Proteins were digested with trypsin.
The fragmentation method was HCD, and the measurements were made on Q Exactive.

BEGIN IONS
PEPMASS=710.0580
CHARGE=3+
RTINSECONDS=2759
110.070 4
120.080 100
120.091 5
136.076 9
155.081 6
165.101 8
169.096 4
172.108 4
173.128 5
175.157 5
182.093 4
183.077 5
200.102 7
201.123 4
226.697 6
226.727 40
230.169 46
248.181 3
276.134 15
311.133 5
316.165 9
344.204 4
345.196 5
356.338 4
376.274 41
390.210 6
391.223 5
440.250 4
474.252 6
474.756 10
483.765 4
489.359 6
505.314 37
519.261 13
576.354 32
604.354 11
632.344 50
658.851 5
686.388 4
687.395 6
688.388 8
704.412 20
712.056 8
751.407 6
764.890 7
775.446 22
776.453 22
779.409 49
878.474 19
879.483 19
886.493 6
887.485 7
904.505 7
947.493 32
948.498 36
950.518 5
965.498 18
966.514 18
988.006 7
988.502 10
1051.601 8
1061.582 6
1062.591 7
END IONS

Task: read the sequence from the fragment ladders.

Neutral precursor mass: 2127.152 Da, from m/z 710.0580 at charge 3+.

y ladder (C-terminus first), start = water + proton (19.018):
y1 376.274: +357.256 = K(+229.16)
y2 505.314: +129.040 = E
y3 576.354: +71.040 = A
y4 704.412: +128.058 = Q
y5 775.446: +71.034 = A
Subtract the last y ion from the whole peptide (MH+): 1352.71 = a gap (residues unknown)

Series: b; read from: N-terminus; start: a proton (1.007):
b1 345.196: +344.189 = D with the terminal +229.16
b3 519.261: +174.065 = perhaps S + S
b4 632.344: +113.083 = L/I
b5 779.409: +147.065 = F
b6 878.474: +99.065 = V
b7 965.498: +87.024 = S

Given the precursor mass, the b ion at 965.498 and the y ion at 775.446 break bonds that are 388.22 apart: a gap (residues unknown)

Partial sequence: [+229.1629]-D<174.065>LFVS<388.22>AQAEK[+229.1629]. Mass does not tell L from I, so L stands for either.

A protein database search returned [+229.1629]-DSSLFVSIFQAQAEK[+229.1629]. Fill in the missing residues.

174.065 = SS (calculated 174.064)
388.22 = IFQ (calculated 388.211)
Its calculated mass is 2127.162 Da, and the precursor gives 2127.152.

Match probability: 99%
Peak assignments: 120.080 [imm(F)], 172.108 [int QA-CO], 173.128 [int SL-CO], 200.102 [int QA], 201.123 [int SL], 230.169 [intact tag], 276.134 [int FQ], 345.196 [b1], 376.274 [y1], 505.314 [y2], 519.261 [b3], 576.354 [y3], 604.354 [a4], 632.344 [b4], 704.412 [y4], 751.407 [a5], 775.446 [y5], 779.409 [b5], 878.474 [b6], 879.483 [b6+i], 947.493 [b7-H2O], 948.498 [b7-H2O+i], 965.498 [b7], 966.514 [b7+i]